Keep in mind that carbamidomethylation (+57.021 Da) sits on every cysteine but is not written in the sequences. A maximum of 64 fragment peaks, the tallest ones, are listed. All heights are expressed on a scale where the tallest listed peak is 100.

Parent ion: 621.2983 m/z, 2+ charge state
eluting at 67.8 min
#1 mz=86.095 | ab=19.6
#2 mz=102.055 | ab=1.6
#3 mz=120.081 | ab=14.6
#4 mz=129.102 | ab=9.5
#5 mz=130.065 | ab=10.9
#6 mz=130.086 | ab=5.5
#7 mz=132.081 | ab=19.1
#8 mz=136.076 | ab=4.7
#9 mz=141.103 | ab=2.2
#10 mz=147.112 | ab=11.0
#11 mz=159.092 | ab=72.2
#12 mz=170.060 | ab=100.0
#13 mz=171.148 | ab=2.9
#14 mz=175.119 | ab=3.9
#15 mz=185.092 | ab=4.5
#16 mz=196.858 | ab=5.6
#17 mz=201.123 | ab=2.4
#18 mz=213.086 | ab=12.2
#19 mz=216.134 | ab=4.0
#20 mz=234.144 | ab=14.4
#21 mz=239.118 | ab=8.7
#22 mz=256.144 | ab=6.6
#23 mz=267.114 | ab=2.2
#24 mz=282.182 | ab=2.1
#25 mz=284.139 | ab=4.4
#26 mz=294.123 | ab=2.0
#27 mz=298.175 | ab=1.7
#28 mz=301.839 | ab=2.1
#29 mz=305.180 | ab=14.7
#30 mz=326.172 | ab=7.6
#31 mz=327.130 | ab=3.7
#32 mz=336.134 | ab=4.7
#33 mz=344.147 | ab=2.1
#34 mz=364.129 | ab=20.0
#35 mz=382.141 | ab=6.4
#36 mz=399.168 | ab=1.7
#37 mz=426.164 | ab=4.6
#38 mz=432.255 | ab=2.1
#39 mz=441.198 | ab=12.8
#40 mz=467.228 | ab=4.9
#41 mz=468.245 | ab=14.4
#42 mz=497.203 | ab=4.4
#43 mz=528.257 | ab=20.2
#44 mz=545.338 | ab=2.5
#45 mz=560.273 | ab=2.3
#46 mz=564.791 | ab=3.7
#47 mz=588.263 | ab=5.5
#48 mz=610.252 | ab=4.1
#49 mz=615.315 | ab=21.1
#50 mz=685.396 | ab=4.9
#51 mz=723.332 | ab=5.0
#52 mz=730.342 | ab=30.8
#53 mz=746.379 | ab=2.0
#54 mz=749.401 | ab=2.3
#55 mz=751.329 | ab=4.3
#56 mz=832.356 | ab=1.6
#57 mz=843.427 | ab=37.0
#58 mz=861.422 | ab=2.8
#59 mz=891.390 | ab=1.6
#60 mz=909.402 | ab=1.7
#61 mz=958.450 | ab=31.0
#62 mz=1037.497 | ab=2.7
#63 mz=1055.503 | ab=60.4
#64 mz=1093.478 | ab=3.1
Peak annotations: [(159.092, "imm W"), (1055.503, "y9"), (843.427, "y7"), (958.450, "y8"), (730.342, "y6"), (615.315, "y5"), (528.257, "y9(2+)"), (86.095, "imm L/I"), (305.180, "y3"), (120.081, "imm F"), (234.144, "y2"), (468.245, "y4"), (441.198, "internal PDID"), (213.086, "internal PD"), (147.112, "y1"), (129.102, "y1-18"), (326.172, "internal PDI"), (256.144, "a2"), (130.086, "y1-17"), (588.263, "internal PDIDF"), (136.076, "imm Y"), (426.164, "internal DFY"), (185.092, "internal PD-28"), (284.139, "b2"), (497.203, "internal DFYA"), (751.329, "internal PDIDFY"), (216.134, "y2-18"), (1037.497, "y9-18"), (344.147, "internal DID"), (399.168, "b3")]
Call: WPDIDFYASK
Probability: 99%
Modified residues: none
Molecular formula: C60H80N12O17
Monoisotopic mass: 1240.5764 Da
Mass error: +4.5 ppm
Intensity explained: 65%
Protein's organism: Sordaria macrospora
Observed mass: 1240.582 Da
Order not shown by the fragments: none

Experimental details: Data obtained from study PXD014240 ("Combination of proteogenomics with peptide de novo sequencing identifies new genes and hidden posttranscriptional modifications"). Derived from Sordaria macrospora. Conditions of this sample: strain: R19027 (wild type); genotype: wild type; genome: PRJNA391581; material: mycelium; time: 7 days; medium: BMM liquid medium; method: trypsin digestion, pH 8. The protein sample was treated with trypsin for digestion.